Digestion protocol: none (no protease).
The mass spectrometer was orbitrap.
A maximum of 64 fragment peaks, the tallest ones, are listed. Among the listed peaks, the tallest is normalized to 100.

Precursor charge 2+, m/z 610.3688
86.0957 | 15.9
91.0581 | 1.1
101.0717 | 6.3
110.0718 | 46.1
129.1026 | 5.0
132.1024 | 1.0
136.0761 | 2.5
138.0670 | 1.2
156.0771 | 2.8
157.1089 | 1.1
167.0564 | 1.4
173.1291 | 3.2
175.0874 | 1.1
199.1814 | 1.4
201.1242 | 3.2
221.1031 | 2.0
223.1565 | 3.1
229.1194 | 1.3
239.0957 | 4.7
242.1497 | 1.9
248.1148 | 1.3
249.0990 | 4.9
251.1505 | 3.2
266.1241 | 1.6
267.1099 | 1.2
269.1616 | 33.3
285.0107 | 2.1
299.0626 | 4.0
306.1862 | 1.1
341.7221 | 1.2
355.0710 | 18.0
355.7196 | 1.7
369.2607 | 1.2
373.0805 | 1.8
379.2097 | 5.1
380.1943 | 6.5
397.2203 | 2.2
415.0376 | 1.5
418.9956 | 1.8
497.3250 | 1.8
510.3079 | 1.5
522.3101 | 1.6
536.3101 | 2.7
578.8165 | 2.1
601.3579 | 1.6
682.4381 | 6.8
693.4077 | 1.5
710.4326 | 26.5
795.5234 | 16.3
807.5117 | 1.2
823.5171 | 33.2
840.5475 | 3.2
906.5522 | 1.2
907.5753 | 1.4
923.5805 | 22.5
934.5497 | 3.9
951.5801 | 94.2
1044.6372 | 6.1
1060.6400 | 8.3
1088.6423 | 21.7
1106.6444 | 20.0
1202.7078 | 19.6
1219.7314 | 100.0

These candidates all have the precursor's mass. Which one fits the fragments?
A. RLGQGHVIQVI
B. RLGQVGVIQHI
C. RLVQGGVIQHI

Selected: C, RLVQGGVIQHI. For the b and y ions, the match counts are 2 for A, 10 for B and 12 for C.

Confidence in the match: 0.99
Interpreted peaks:
mz,ion
86.10,imm(L/I)
101.07,imm(Q)
110.07,imm(H)
132.10,y1
242.15,int(IQ)
251.15,y2-H2O
266.12,int(QH)
269.16,y2
306.19,b6(2+)
355.72,b7(2+)
369.26,b3
379.21,y3-H2O
380.19,y3-NH3
397.22,y3
497.33,b4
510.31,y4
536.31,b10-NH3(2+)
601.36,prec-H2O(2+)
682.44,a7
693.41,b7-NH3
710.43,b7
795.52,a8
823.52,b8
923.58,a9
934.55,b9-NH3
951.58,b9
1060.64,a10
1088.64,b10
1219.73,prec